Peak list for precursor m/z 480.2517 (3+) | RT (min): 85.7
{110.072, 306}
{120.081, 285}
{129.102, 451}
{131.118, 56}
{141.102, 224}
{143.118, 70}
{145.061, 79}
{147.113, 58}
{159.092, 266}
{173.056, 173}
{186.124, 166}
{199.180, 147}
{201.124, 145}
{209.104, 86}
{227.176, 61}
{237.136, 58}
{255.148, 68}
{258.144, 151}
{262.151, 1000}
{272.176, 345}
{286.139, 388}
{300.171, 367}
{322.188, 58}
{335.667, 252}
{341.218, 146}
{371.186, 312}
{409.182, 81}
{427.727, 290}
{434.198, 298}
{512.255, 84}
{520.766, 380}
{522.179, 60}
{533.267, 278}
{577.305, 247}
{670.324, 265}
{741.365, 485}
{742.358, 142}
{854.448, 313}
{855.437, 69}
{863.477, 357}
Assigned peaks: 262.151 = y2, 434.198 = y4, 533.267 = y5, 670.324 = y6, 335.667 = y6^2, 741.365 = y7, 371.186 = y7^2, 854.448 = y8, 427.727 = y8^2, 520.766 = y9^2, 577.305 = y10^2, 173.056 = b2, 286.139 = b3, 512.255 = y9-NH3^2, 145.061 = a2, 258.144 = a3, 199.180 = internal LL-CO, 209.104 = internal AH, 227.176 = internal LL, 237.136 = internal HV, 272.176 = internal LW-CO, 300.171 = internal LW, 322.188 = internal LAH, 409.182 = internal HVGD, 110.072 = Imm-H, 159.092 = Imm-W
Peptide candidates:
1) DGLLWLAHVGDSR - confident
Mods: none | Elemental formula: C64H99N19O19 | Mass error: -2.2 ppm | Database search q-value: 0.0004 | Stretches of unproven order: D1-G2, G10-D11, S12-R13

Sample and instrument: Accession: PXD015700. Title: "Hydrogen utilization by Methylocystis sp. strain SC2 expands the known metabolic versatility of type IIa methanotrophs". Origin (species): Methylocystis hydrogenophila. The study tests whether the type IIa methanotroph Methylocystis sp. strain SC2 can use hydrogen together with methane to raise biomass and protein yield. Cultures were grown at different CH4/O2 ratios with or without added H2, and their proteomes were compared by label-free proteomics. Sample details: strain: SC2; material: cells. Proteins were subjected to digestion with trypsin. Measured on Q Exactive.